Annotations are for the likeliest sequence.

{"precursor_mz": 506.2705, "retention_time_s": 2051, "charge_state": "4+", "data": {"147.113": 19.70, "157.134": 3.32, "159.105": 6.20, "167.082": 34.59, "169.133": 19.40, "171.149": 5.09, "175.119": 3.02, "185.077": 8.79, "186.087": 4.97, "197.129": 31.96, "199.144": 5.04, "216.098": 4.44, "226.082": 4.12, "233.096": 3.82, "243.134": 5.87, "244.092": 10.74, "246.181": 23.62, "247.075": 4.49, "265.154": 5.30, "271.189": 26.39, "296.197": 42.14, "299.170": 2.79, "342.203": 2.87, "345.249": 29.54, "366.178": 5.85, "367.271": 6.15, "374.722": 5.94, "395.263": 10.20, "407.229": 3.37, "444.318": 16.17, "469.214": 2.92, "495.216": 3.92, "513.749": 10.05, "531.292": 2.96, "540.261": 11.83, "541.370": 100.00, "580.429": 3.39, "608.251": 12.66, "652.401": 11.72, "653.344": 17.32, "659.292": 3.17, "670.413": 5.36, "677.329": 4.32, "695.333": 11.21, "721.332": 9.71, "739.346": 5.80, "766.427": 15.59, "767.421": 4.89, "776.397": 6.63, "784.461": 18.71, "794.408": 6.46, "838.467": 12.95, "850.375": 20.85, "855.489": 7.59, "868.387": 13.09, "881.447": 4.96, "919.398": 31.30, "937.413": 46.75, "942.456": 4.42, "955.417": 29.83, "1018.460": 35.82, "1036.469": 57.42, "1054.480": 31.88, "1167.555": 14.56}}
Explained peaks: 541.37 = y5, 1036.47 = b9-H2O, 937.41 = b8-H2O, 296.20 = int(PVV), 197.13 = int(PV), 1054.48 = b9, 955.42 = b8, 345.25 = y3, 271.19 = y5^2, 246.18 = y2, 850.38 = b7-H2O, 147.11 = y1, 169.13 = int(PV-CO), 784.46 = y7, 444.32 = y4, 868.39 = b7, 838.47 = y8-NH3, 608.25 = b5-H2O, 652.40 = y6-H2O, 244.09 = int(NE), 395.26 = int(PVVV), 721.33 = b6-H2O, 855.49 = y8, 243.13 = int(LE), 366.18 = int(LDH), 739.35 = b6, 670.41 = y6, 171.15 = int(VV-CO), 199.14 = int(VV), 186.09 = int(AN), 216.10 = int(NE-CO), 226.08 = int(NE-H2O), 495.22 = int(DHLE), 233.10 = a2, 299.17 = int(LAN)
Possible peptides:
  EMLDHLESVLANEPVVVK, probability 99%
Formula: C89H148N22O29S | Calculated mass: 2021.0503 Da | Error: +1.3 ppm | Intensity explained: 71% | Bonds covered: 12 of 17 | Observed mass: 2021.053 Da | Stretches of unproven order: E1-L6

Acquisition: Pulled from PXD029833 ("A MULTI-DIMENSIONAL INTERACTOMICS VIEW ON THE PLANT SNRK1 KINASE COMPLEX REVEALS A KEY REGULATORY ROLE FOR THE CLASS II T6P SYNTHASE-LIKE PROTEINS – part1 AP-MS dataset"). The sample was obtained from Arabidopsis thaliana. Proteins were subjected to digestion with trypsin.